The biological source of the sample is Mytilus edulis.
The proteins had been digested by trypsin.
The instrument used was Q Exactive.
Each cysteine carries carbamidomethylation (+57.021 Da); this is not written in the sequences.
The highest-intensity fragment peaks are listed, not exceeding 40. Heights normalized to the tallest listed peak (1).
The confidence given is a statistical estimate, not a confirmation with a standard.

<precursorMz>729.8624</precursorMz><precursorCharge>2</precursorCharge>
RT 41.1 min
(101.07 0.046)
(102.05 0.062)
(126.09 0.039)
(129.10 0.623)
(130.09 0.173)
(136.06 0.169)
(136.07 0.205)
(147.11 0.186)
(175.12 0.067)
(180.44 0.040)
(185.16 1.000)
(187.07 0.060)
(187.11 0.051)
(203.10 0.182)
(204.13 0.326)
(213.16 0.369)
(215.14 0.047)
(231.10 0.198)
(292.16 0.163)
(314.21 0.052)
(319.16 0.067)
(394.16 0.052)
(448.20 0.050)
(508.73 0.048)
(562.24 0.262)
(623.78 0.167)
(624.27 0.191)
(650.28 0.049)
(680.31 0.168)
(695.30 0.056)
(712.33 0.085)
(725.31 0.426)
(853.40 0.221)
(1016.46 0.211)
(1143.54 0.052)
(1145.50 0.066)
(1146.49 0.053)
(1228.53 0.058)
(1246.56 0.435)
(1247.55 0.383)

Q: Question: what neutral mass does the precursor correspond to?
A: 1457.710 Da, from (m/z − 1.00728) × 2.

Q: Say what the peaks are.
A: y1+ +K at 147.11 | y2+ +G at 204.13 | y3+ +D at 319.16 | y4+ +E at 448.20 | y5+ +N at 562.24 | y6+ +Y at 725.31 | y7+ +K at 853.40 | y8+ +Y at 1016.46 | y8++ at 508.73 | y9+ +E at 1145.50 | y10++ +T at 623.78 | b2+ +VI at 213.16 | b3+ +T at 314.21 | y1-H2O+ at 129.10 | y1-NH3+ at 130.09 | y2-NH3+ at 187.11 | a2+ at 185.16 | internal-TE-CO at 203.10 | internal-IT at 215.14 | internal-TE at 231.10 | internal-YK at 292.16 | immonium E at 102.05 | immonium Y at 136.07 | y10++ M+1 at 624.27

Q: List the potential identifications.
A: VITEYKYNEDGK (confidence 99%)

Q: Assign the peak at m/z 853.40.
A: At m/z 853.40: y7+, corresponding to the last 7 residues (KYNEDGK), charge 1+.

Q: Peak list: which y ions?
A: y1, y2, y3, y4, y5, y6, y7, y8, y9 and y10.